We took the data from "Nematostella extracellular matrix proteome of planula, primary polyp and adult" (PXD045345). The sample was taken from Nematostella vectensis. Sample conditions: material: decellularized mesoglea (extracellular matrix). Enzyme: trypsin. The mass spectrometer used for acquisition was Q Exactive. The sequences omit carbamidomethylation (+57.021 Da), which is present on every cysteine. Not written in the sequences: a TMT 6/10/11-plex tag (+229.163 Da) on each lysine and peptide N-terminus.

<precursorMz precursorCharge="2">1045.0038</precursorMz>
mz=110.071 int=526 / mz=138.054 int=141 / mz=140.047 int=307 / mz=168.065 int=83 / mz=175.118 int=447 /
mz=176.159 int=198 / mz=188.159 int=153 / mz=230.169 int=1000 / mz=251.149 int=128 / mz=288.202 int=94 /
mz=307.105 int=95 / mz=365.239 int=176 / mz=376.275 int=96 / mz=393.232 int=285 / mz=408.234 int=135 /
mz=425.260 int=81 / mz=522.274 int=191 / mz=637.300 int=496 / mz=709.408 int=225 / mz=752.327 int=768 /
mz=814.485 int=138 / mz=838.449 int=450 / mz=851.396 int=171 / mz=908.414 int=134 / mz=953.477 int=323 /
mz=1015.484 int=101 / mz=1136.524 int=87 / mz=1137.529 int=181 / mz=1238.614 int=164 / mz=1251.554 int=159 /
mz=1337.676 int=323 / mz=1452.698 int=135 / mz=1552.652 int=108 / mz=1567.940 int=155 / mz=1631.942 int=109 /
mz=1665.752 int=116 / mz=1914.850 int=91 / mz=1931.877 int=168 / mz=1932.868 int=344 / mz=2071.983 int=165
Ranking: {"YEDDVGIDDEGNLHIR": "high, 99%"}
Mods: only the fixed ones; Formula: C86[13C]4H138N23[15N]O33; Calculated monoisotopic mass: 2087.9963 Da; Matched intensity: 70%; Cleavages seen: 12 of 15; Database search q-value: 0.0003; From protein: protein-tyrosine-phosphatase (NEMVEDRAFT_v1g205787, A7S2I3); Location: 103-118; Order not fixed by the main ion series: I7-D8, G11-L13
Interpreted peaks:
* 230.169 = whole tag
* 752.327 = b4
* 110.071 = imm. H
* 637.300 = b3
* 838.449 = y7
* 175.118 = y1
* 1337.676 = y12
* 953.477 = y8
* 393.232 = b1
* 709.408 = y6
* 522.274 = b2
* 365.239 = a1
* 851.396 = b5
* 1238.614 = y11
* 1251.554 = b9
* 408.234 = y3-NH3
* 1452.698 = y13
* 908.414 = b6
* 251.149 = internal LH
* 288.202 = y2
* 1136.524 = b8
* 425.260 = y3